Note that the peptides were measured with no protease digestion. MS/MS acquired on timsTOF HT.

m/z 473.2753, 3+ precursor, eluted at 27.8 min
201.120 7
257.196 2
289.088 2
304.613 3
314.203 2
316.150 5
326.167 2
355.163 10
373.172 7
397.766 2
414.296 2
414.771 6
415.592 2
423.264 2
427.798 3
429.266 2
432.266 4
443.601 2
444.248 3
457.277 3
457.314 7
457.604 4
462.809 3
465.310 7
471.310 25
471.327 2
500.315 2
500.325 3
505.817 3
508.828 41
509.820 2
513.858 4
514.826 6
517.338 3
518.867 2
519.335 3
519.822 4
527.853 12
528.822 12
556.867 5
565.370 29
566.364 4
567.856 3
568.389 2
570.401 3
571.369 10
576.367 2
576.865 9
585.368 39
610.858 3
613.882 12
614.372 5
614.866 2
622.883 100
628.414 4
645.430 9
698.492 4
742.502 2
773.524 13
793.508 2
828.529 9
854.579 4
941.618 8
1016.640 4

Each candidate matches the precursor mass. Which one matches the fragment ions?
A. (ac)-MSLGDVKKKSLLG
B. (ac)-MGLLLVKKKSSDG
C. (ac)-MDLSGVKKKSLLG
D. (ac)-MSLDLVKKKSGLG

C; (ac)-MDLSGVKKKSLLG.

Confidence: almost certain, 99%
Fragment matches:
| m/z | ion |
|---|---|
| 517.338 | y5 |
| 645.430 | y6 |
| 773.524 | y7 |
| 465.310 | y9++ |
| 1016.640 | y10 |
| 508.828 | y10++ |
| 565.370 | y11++ |
| 622.883 | y12++ |
| 415.592 | y12+++ |
| 289.088 | b2 |
| 500.315 | y5-NH3 |
| 854.579 | y8-H2O |
| 427.798 | y8-H2O++ |
| 613.882 | y12-H2O++ |
| 614.372 | y12-NH3++ |
| 257.196 | internal KK |
| 316.150 | internal DLS |
| 373.172 | internal DLSG |
| 457.314 | internal KKSL |